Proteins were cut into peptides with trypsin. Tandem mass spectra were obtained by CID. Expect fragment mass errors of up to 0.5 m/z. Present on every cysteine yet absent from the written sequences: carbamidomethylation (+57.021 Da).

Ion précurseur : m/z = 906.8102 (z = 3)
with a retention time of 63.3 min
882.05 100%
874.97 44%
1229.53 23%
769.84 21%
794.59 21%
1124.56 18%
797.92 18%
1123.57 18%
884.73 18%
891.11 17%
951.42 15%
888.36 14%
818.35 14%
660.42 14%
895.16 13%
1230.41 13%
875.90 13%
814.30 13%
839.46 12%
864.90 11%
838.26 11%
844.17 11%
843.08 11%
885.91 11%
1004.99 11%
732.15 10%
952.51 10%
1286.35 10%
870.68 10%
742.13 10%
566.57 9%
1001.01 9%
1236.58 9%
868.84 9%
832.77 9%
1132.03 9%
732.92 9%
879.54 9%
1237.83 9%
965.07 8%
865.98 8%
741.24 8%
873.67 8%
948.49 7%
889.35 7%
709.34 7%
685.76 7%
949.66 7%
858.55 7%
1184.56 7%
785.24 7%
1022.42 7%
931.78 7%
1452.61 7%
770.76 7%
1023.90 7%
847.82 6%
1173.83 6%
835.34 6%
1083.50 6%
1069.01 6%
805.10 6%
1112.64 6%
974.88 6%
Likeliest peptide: AAAHCAHVFTTVSQITAIEAQHLLK with an M+1 precursor (medium, 65%); else AAAHCAHVFTTVSQITAIEAQ(+0.98)HLLK (very low, 20%); else none of these (very low, 15%)
Explained peaks (best match): 874.97 b17-H2O^2, 1229.53 b23^2, 797.92 b15^2, 1123.57 y10, 951.42 y8, 818.35 b8, 839.46 b16-H2O^2, 838.26 y7, 1004.99 b19^2, 952.51 y8 iso1, 1286.35 b24^2, 1236.58 y11, 741.24 b14^2, 709.34 y6, 1022.42 y9